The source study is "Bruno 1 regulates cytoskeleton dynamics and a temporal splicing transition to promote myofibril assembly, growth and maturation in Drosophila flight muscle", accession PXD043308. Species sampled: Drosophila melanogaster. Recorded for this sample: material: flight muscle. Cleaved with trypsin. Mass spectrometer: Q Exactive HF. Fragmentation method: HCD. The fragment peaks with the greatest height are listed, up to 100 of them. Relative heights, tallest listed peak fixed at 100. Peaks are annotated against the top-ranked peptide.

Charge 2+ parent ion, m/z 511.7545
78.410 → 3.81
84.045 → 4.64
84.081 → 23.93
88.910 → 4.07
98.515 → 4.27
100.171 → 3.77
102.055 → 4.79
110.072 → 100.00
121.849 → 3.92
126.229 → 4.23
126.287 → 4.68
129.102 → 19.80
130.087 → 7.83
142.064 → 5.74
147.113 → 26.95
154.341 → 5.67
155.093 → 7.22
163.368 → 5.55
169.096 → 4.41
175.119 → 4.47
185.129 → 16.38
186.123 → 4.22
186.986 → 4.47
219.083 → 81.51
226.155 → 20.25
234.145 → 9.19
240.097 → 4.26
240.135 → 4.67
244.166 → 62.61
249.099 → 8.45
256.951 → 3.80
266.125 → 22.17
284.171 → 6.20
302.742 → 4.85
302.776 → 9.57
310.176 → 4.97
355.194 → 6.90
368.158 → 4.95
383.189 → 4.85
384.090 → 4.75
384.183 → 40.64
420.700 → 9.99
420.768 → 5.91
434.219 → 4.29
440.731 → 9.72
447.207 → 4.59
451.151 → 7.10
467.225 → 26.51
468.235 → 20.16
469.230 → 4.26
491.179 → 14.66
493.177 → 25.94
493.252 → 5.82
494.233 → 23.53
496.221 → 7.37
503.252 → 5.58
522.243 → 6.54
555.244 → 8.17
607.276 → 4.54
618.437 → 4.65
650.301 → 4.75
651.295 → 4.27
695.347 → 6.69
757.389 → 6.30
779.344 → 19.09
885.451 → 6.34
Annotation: 110.07 = H immonium, 244.17 = y2, 147.11 = y1, 84.08 = K-NH3 immonium, 266.13 = b2, 226.16 = y2-H2O, 129.10 = y1-H2O, 779.34 = b6, 249.10 = b2-NH3, 130.09 = y1-NH3, 355.19 = y3-H2O, 522.24 = b4, 885.45 = y7, 757.39 = y6, 102.06 = E immonium, 650.30 = b5, 84.05 = E-H2O immonium, 434.22 = y7-H2O++
Best match: HQQQQEPK
Reliability: 99%
Mods: none | Share of listed intensity explained: 43% | Cleavages seen: 6 of 7 | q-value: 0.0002 | Protein match: Calcium-transporting ATPase (PMCA, Q59DP9) | Neutral mass: 1021.494 Da | Residues whose order the peaks leave open: none